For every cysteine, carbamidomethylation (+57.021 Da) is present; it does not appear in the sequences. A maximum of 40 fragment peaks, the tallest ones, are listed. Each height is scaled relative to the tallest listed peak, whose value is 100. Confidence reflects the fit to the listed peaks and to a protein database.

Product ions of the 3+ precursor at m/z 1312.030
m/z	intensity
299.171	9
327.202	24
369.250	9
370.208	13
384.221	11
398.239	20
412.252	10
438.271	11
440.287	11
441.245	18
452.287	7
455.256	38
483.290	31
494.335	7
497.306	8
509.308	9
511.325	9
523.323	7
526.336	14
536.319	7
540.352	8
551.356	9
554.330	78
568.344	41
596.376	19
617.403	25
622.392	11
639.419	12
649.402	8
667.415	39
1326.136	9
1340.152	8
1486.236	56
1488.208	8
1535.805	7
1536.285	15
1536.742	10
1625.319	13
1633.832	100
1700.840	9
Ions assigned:
  617.403 y5
  369.250 b4
  440.287 b5
  511.325 b6
  568.344 b7
  667.415 b8
  1625.319 y30-H2O^2+
  649.402 b8-H2O
  540.352 a7
  639.419 a8
  299.171 int(AAGV)
  327.202 int(AIAA)
Possible peptides: {"AIAIAAGVPVVPGTDAPITSLHEAHEFSN(-17.03)TYGFPIIFK": "very low, 25%"}
Precursor neutral mass: 3933.068 Da

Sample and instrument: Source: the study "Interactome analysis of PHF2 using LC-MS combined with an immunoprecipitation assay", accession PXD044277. The sample was obtained from Homo sapiens. Conditions of this sample: strain: HepG2; material: cells; genotype: overexpression of Flag/SBP-tagged PHF2; extract: streptavidin affinity pull-down; treatment: bait: Flag/SBP-PHF2. Digestion protease: trypsin. For these measurements the instrument was Q Exactive and fragmentation was done by HCD.